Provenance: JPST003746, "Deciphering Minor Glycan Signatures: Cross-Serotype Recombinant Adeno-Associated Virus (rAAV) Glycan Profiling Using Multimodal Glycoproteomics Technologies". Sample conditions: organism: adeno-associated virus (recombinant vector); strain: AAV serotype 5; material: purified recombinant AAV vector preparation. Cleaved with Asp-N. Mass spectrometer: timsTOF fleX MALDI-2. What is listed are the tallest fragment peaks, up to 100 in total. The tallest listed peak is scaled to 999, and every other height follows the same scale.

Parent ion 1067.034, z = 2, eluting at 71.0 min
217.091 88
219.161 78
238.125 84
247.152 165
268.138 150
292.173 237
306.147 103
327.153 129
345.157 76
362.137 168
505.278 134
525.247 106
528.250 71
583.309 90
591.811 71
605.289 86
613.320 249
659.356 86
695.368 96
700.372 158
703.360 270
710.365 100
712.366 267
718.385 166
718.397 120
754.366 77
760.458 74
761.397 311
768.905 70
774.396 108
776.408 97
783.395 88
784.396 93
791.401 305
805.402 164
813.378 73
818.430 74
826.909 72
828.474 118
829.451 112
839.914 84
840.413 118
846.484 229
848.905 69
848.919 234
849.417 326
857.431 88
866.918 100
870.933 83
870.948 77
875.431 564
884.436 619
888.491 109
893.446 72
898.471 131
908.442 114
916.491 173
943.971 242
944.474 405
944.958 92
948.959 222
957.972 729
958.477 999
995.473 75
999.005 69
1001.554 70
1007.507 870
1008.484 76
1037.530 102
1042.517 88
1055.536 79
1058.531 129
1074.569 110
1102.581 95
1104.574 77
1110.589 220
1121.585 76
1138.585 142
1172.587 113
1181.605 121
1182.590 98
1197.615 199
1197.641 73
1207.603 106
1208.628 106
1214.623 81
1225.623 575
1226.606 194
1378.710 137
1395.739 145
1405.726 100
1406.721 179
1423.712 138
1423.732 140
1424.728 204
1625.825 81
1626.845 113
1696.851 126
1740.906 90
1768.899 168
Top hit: DTYKPRIYTSPTWSAFVT (prob. 0.99)
Modifications: none; Calculated mass: 2132.0579 Da; Explained intensity: 53%; Bond coverage: 12 of 17; Precursor neutral mass: 2132.053 Da; Residues whose order the peaks leave open: D1-K4, I7-Y8, P11-T12
Annotation:
- 345.157: int WSA
- 362.137: b3-H2O
- 605.289: b5
- 613.320: b10^2+
- 703.360: b12-H2O^2+
- 712.366: b12^2+
- 718.385: int PRIYTS
- 761.397: b6
- 805.402: b13^2+
- 839.914: b14-H2O^2+
- 840.413: b14-NH3^2+
- 848.919: b14^2+
- 849.417: b14^2+ iso1
- 875.431: b15-H2O^2+
- 884.436: b15^2+
- 908.442: y8
- 948.959: b16-H2O^2+
- 957.972: b16^2+
- 958.477: b16^2+ iso1
- 995.473: y9
- 999.005: b17-NH3^2+
- 1007.507: b17^2+
- 1037.530: b8
- 1058.531: precursor-NH3^2+
- 1110.589: a9
- 1138.585: b9
- 1197.615: a10
- 1207.603: b10-H2O
- 1225.623: b10
- 1405.726: b12-H2O
- 1406.721: b12-NH3
- 1423.712: b12
- 1625.825: y14
- 1696.851: b14